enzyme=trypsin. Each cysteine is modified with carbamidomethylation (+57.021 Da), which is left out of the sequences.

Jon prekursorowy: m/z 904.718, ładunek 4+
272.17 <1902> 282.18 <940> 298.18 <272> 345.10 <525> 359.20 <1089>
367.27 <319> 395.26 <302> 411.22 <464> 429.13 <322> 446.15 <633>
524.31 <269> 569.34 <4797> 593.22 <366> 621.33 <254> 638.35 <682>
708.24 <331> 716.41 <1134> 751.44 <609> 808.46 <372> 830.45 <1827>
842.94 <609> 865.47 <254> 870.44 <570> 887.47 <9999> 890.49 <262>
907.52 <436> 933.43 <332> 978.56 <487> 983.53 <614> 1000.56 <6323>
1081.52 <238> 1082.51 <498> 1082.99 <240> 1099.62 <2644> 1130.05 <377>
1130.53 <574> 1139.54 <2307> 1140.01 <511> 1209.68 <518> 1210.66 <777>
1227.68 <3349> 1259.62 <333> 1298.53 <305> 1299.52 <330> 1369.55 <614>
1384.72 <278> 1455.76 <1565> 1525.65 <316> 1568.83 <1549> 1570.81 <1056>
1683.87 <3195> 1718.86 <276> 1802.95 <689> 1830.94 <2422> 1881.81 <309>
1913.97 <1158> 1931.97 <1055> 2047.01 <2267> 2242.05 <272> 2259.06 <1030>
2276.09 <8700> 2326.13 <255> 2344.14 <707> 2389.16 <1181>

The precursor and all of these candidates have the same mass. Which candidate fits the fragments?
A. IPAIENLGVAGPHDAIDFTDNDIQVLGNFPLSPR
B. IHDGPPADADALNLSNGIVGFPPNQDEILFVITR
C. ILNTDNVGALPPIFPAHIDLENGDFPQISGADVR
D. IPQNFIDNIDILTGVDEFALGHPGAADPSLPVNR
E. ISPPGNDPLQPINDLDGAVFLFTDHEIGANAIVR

A. Matching the b and y ions to the spectrum gives 27 for A, 0 for B, 1 for C, 0 for D and 2 for E.

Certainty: 99%
Identified fragments: 887.47 (y8), 2276.09 (b22), 1000.56 (y9), 569.34 (y5), 1227.68 (y11), 1683.87 (b17), 1099.62 (y10), 1830.94 (b18), 2047.01 (b20), 272.17 (y2), 830.45 (y7), 1455.76 (b15), 1568.83 (b16), 2389.16 (b23), 1913.97 (b19-H2O), 716.41 (y6), 359.20 (y3), 1931.97 (b19), 2259.06 (b22-NH3), 282.18 (b3), 1210.66 (y11-NH3), 1802.95 (a18), 638.35 (b6), 446.15 (int(TDND)), 983.53 (y9-NH3), 751.44 (b7), 842.94 (y15++), 870.44 (y8-NH3), 345.10 (int(DND)), 1209.68 (y11-H2O), 978.56 (b10), 411.22 (int(PAIE)), 907.52 (b9), 808.46 (b8), 367.27 (a4), 395.26 (b4), 1384.72 (b14), 298.18 (int(PLS)), 524.31 (b5), 890.49 (b9-NH3), 621.33 (b6-NH3)